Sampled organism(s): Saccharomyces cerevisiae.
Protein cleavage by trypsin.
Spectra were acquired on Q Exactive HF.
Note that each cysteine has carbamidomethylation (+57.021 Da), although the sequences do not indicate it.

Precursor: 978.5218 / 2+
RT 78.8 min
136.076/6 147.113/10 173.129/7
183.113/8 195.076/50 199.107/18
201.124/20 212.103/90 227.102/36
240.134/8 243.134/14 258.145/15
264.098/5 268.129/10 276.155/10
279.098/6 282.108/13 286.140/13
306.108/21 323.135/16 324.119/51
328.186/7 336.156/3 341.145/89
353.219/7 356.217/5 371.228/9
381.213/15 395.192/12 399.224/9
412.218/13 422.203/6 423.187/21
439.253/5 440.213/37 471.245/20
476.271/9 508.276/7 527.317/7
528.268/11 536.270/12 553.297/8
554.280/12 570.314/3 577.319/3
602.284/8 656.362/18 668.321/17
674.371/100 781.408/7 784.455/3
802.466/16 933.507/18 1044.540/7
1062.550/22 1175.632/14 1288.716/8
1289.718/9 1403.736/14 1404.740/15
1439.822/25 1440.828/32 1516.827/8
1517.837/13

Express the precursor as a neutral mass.
That works out to 1955.029 Da: (m/z − 1.00728) × 2.

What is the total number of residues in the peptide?
Its length is 17 residues.

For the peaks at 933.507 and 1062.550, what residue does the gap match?
The separation is 129.043, consistent with glutamate (E) at residue mass 129.043.

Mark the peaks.
147.113 y1, 276.155 y2, 476.271 y4, 577.319 y5, 674.371 y6, 802.466 y7, 933.507 y8, 1062.550 y9, 1175.632 y10, 1288.716 y11, 1403.736 y12, 1516.827 y13, 212.103 b2, 341.145 b3, 440.213 b4, 553.297 b5, 668.321 b6, 781.408 b7, 258.145 y2-H2O, 371.228 y3-H2O, 656.362 y6-H2O, 784.455 y7-H2O, 1044.540 y9-H2O, 195.076 b2-NH3, 323.135 b3-H2O, 324.119 b3-NH3, 422.203 b4-H2O, 423.187 b4-NH3, 536.270 b5-NH3, 412.218 a4, 173.129 internal-SI-CO, 183.113 internal-SI-H2O, 199.107 internal-PT, 201.124 internal-SI, 227.102 internal-PE, 243.134 internal-IE, 268.129 internal-PTS-H2O, 286.140 internal-PTS, 328.186 internal-VID, 356.217 internal-LIE, 399.224 internal-PTSI, 439.253 internal-PEVI, 471.245 internal-DLIE, 528.268 internal-PTSIE, 554.280 internal-PEVID, 1289.718 y11 iso1, 1404.740 y12 iso1, 1517.837 y13 iso1

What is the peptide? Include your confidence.
NPEVIDLIEMKPTSIEK
Probability correct: 0.99
Other possibilities: nothing close

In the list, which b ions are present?
b2, b3, b4, b5, b6 and b7.